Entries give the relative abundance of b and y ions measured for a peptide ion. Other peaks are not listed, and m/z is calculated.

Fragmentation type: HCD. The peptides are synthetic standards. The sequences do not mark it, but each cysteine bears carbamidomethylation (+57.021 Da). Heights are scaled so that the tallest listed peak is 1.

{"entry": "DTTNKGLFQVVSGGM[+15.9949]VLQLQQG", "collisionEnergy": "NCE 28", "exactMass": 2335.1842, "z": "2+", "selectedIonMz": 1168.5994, "data": {"1203.64": [1.000, "b11"], "1104.57": [0.776, "b10"], "332.16": [0.737, "y3"], "1133.56": [0.594, "y11"], "573.30": [0.549, "y5"], "445.24": [0.534, "y4"], "730.37": [0.518, "b7"], "204.10": [0.498, "y2"], "946.48": [0.478, "b18²⁺"], "877.44": [0.472, "b8"], "1003.02": [0.438, "b19²⁺"], "1005.50": [0.367, "b9"], "686.38": [0.365, "y6"], "1131.08": [0.345, "b21²⁺"], "1290.67": [0.249, "b12"], "1232.63": [0.246, "y12"], "1046.53": [0.195, "y10"], "825.91": [0.184, "b16²⁺"], "1067.05": [0.168, "b20²⁺"], "776.38": [0.167, "b15²⁺"], "785.45": [0.131, "y7"], "882.45": [0.126, "b17²⁺"], "617.29": [0.110, "b6"], "1331.70": [0.106, "y13"], "560.27": [0.103, "b5"], "989.51": [0.102, "y9"], "932.49": [0.072, "y8"], "432.17": [0.063, "b4"], "1459.76": [0.059, "y14"]}}

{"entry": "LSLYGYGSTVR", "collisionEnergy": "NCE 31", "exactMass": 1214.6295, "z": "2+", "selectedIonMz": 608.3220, "data": {"739.37": [1.000, "y7"], "902.44": [0.933, "y8"], "201.12": [0.408, "b2"], "519.29": [0.278, "y5"], "1015.52": [0.265, "y9"], "682.35": [0.264, "y6"], "1102.55": [0.145, "y10"], "175.12": [0.130, "y1"], "314.21": [0.106, "b3"], "508.26": [0.080, "y9²⁺"], "451.72": [0.071, "y8²⁺"]}}

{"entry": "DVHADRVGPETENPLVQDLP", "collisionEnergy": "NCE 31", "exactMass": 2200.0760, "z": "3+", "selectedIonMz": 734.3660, "data": {"710.83": [1.000, "b13²⁺"], "815.89": [0.365, "b15²⁺"], "116.07": [0.279, "y1"], "759.35": [0.252, "b14²⁺"], "865.43": [0.176, "b16²⁺"], "986.97": [0.152, "b18²⁺"], "653.80": [0.091, "b12²⁺"], "793.40": [0.053, "b7"], "352.16": [0.044, "b3"], "1420.65": [0.039, "b13"], "229.15": [0.030, "y2"], "929.46": [0.029, "b17²⁺"], "850.42": [0.025, "b8"], "589.28": [0.025, "b11²⁺"], "538.76": [0.014, "b10²⁺"]}}

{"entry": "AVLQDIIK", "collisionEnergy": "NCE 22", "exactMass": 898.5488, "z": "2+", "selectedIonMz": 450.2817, "data": {"729.45": [1.000, "y6"], "171.11": [0.539, "b2"], "365.23": [0.372, "y6²⁺"], "616.37": [0.210, "y5"], "414.76": [0.068, "y7²⁺"], "488.31": [0.063, "y4"], "147.11": [0.058, "y1"], "284.20": [0.049, "b3"], "260.20": [0.026, "y2"], "828.52": [0.021, "y7"], "373.28": [0.017, "y3"], "640.37": [0.015, "b6"], "527.28": [0.007, "b5"], "753.45": [0.007, "b7"], "412.26": [0.006, "b4"], "308.69": [0.002, "y5²⁺"]}}

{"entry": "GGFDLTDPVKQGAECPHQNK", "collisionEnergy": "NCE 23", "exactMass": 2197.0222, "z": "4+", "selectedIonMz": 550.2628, "data": {"646.31": [1.000, "y17³⁺"], "607.97": [0.563, "y16³⁺"], "608.30": [0.532, "b12²⁺"], "570.27": [0.496, "y15³⁺"], "498.25": [0.247, "y13³⁺"], "695.33": [0.137, "y18³⁺"], "746.87": [0.128, "y13²⁺"], "536.59": [0.122, "y14³⁺"], "377.15": [0.102, "b4"], "854.91": [0.083, "y15²⁺"], "262.12": [0.083, "b3"], "804.38": [0.065, "y14²⁺"], "520.73": [0.060, "y9²⁺"], "490.23": [0.052, "b5"], "623.33": [0.046, "y5"], "648.81": [0.030, "y11²⁺"], "115.05": [0.017, "b2"], "584.76": [0.015, "y10²⁺"], "312.17": [0.014, "y5²⁺"], "392.18": [0.013, "y6²⁺"], "147.11": [0.012, "y1"], "432.88": [0.010, "y11³⁺"]}}

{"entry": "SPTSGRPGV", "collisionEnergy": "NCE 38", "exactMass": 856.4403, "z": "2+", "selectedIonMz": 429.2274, "data": {"673.36": [1.000, "y7"], "572.32": [0.730, "y6"], "272.16": [0.305, "y3"], "485.28": [0.222, "y5"], "185.09": [0.163, "b2"], "683.35": [0.145, "b7"], "770.42": [0.044, "y8"], "385.71": [0.038, "y8²⁺"], "286.14": [0.023, "b3"], "428.26": [0.021, "y4"], "740.37": [0.014, "b8"], "342.18": [0.011, "b7²⁺"], "118.09": [0.009, "y1"], "286.66": [0.007, "y6²⁺"], "370.69": [0.006, "b8²⁺"], "175.11": [0.005, "y2"], "586.29": [0.005, "b6"]}}

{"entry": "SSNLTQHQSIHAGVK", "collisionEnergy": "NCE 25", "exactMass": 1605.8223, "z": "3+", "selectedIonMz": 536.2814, "data": {"716.89": [1.000, "y13²⁺"], "603.32": [0.722, "y11²⁺"], "659.86": [0.395, "y12²⁺"], "175.07": [0.190, "b2"], "760.40": [0.149, "y14²⁺"], "488.77": [0.093, "y9²⁺"], "289.11": [0.090, "b3"], "552.80": [0.064, "y10²⁺"], "402.20": [0.063, "b4"], "511.30": [0.056, "y5"], "711.41": [0.051, "y7"], "730.87": [0.050, "b14²⁺"], "976.53": [0.031, "y9"], "617.30": [0.028, "b11²⁺"], "147.11": [0.025, "y1"], "839.47": [0.024, "y8"], "503.25": [0.013, "b5"], "256.15": [0.013, "y5²⁺"], "374.24": [0.013, "y4"], "681.33": [0.011, "b13²⁺"], "624.38": [0.010, "y6"], "420.24": [0.008, "y8²⁺"]}}

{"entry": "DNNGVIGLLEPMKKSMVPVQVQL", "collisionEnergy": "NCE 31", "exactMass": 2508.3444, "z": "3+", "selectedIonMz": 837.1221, "data": {"401.14": [1.000, "b4"], "230.08": [0.854, "b2"], "1005.58": [0.759, "y18²⁺"], "260.16": [0.741, "y2"], "683.41": [0.637, "y6"], "500.21": [0.554, "b5"], "949.04": [0.535, "y17²⁺"], "1083.62": [0.269, "y20²⁺"], "132.10": [0.266, "y1"], "359.23": [0.230, "y3"], "1140.64": [0.195, "y21²⁺"], "1076.07": [0.186, "b20²⁺"], "896.48": [0.155, "b9"], "1125.60": [0.144, "b21²⁺"], "742.92": [0.133, "y13²⁺"], "783.40": [0.120, "b8"], "863.98": [0.105, "y15²⁺"], "487.29": [0.101, "y4"], "344.12": [0.097, "b3"], "755.41": [0.071, "b14²⁺"], "670.32": [0.065, "b7"]}}

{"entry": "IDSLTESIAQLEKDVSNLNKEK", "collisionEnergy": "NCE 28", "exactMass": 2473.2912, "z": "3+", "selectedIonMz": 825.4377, "data": {"1023.54": [1.000, "y18²⁺"], "973.02": [0.445, "y17²⁺"], "229.12": [0.439, "b2"], "1123.60": [0.411, "y20²⁺"], "908.49": [0.375, "y16²⁺"], "316.15": [0.314, "b3"], "1181.11": [0.252, "y21²⁺"], "808.44": [0.227, "y14²⁺"], "1080.08": [0.113, "y19²⁺"], "832.45": [0.087, "y7"], "864.98": [0.082, "y15²⁺"], "772.92": [0.073, "y13²⁺"], "429.23": [0.064, "b4"], "652.35": [0.052, "y11²⁺"], "1046.55": [0.038, "y9"], "147.11": [0.037, "y1"], "708.89": [0.036, "y12²⁺"], "659.32": [0.036, "b6"], "276.16": [0.036, "y2"]}}